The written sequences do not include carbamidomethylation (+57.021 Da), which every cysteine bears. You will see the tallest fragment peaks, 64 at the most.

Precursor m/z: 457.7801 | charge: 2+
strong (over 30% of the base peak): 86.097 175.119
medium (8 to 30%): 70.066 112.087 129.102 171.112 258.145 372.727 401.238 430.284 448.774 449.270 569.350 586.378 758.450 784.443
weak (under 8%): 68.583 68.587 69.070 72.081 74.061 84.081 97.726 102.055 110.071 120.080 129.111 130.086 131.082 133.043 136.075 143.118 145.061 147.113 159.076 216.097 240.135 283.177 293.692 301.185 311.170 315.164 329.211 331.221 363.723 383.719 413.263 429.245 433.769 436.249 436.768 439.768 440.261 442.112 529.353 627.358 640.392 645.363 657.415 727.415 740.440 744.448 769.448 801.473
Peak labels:
- y1, 175.119
- y2, 331.221
- y3, 430.284
- y4, 529.353
- y5, 586.378
- y5²⁺, 293.692
- y6, 657.415
- y6²⁺, 329.211
- y7, 744.448
- y7²⁺, 372.727
- y8, 801.473
- y8²⁺, 401.238
- b2, 171.112
- b3, 258.145
- b8, 740.440
- y3-NH3, 413.263
- y5-NH3, 569.350
- y6-NH3, 640.392
- y7-NH3, 727.415
- y7-H2O²⁺, 363.723
- y8-NH3, 784.443
- b3-H2O, 240.135
- b4-H2O, 311.170
- a2, 143.118
- precursor-H2O²⁺, 448.774
- precursor-NH3²⁺, 449.270
- int SA-CO, 131.082
- int GS, 145.061
- int SA, 159.076
- int GSA, 216.097
- int SAGV, 315.164
- Imm-V, 72.081
- Imm-L/I, 86.097
- Imm-R-NH3, 112.087
Putative peptide: IGSAGVVRR (near certain)
Modified residues: none
Cleavages seen: 8 of 8
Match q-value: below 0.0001

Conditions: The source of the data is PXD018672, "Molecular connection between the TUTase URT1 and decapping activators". Sample source (organism): Arabidopsis thaliana. Proteins were proteolysed with trypsin.